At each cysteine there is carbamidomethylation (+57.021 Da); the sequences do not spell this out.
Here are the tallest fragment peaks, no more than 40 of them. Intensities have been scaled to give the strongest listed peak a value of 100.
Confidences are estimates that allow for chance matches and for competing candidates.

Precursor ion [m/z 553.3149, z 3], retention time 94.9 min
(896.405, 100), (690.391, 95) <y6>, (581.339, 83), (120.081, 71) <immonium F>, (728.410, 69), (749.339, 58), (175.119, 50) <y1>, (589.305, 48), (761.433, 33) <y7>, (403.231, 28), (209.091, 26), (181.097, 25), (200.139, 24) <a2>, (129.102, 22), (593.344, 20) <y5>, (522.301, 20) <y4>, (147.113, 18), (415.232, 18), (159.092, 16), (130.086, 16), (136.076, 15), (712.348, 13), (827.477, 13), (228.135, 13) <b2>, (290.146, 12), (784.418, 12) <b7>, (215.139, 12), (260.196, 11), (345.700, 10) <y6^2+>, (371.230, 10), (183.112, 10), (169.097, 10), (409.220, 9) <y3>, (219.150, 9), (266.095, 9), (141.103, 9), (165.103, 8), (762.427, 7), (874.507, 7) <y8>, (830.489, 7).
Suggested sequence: NILDTNLLAPAIFSR
Assignment confidence: 0.99
Next best: none
Molecular formula: C75H124N20O22
Explained intensity: 35%
Cleavages seen: 8 of 14
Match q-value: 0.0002
Measured neutral mass: 1656.923 Da

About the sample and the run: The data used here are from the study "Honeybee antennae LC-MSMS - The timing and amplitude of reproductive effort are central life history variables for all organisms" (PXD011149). Origin (species): Apis mellifera. Enzymatic digestion was performed using trypsin. The experiment used Q Exactive as its mass spectrometer.